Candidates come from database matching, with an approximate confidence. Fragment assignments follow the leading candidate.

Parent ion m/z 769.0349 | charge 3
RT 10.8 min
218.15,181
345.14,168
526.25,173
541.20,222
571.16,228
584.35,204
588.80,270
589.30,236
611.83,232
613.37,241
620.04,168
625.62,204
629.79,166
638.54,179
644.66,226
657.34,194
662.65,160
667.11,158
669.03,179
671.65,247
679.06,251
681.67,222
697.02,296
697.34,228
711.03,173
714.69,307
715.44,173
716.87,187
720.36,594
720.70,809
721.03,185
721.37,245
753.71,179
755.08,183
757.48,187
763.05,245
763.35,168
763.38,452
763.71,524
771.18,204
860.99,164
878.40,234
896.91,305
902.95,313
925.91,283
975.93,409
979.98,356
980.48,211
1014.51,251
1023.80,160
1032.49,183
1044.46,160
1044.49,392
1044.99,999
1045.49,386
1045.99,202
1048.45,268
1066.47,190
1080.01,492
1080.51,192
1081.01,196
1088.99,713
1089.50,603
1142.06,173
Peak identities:
y2: 218.15
b6-NH3: 584.35
y12++: 588.80
b7-NH3: 697.34
y14++: 711.03
b15++: 715.44
prec-H2O+++: 763.38
y21++: 975.93
b21++: 979.98
b11: 1014.51
b22++: 1044.99
y11: 1048.45
b23++: 1080.01
y23++: 1088.99
What it could be:
1. KNLTGSLGGGEDKGDGDKSAAEAQ: 0.99
Chemical formula: C92H153N29O40 | Calculated monoisotopic mass: 2304.0830 Da | Matched intensity: 29% | Bonds covered: 10 of 23 | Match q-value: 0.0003 | Protein's organism: Homo sapiens | Precursor neutral mass: 2304.083 Da | Residues whose order the peaks leave open: N2-L3, T4-G10, G14-D15, G16-A21

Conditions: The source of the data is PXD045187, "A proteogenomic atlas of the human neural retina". Material from Homo sapiens was analysed. Conditions of this sample: material: neural retina; clinical group: healthy (no visual impairment). The proteins were cleaved with chymotrypsin. The data come from timsTOF Pro 2. Fragment tolerance: 0.5 m/z.